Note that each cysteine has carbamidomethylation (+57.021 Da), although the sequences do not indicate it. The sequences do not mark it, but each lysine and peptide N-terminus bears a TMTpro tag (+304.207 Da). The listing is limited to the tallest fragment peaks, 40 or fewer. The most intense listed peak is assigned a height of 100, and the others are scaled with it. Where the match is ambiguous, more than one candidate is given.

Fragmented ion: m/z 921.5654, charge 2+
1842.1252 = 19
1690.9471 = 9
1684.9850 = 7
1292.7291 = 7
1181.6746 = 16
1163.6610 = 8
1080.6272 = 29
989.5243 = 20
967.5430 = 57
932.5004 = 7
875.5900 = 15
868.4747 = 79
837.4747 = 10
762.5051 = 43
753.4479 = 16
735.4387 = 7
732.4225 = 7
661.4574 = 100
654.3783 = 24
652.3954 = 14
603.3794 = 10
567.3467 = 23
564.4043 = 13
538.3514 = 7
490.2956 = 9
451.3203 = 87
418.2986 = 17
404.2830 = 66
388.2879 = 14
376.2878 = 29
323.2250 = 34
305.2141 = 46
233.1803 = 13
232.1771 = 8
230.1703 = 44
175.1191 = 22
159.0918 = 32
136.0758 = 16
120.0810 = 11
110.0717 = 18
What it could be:
#1 VYSVDVITPLK: 99%
Modifications: only the fixed ones; Chemical formula: C74[13C]14H146N14[15N]4O23; Monoisotopic mass: 1841.1159 Da; Error: +0.2 ppm; Intensity explained: 68%; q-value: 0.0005; Protein match: Titin (TTN, Q8WZ42); Protein's organism: Homo sapiens; Order not fixed by the main ion series: none
Ions assigned:
136.08 → immonium Y
305.21 → whole tag
376.29 → a1
404.28 → b1
451.32 → y1
564.40 → y2
567.35 → b2
654.38 → b3
661.46 → y3
735.44 → b4-H2O
753.45 → b4
762.51 → y4
868.47 → b5
875.59 → y5
967.54 → b6
1080.63 → b7
1163.66 → b8-H2O
1181.67 → b8
1842.13 → precursor

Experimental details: The sample was obtained from Homo sapiens. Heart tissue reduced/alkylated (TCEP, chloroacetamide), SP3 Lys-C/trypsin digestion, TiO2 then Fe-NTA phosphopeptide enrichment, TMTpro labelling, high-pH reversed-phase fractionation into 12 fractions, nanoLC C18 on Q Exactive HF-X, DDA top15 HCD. Protein digestion was performed with trypsin. The instrument was Q Exactive HF-X. Where isotope peaks gave a fragment's charge, it was converted to its singly charged m/z.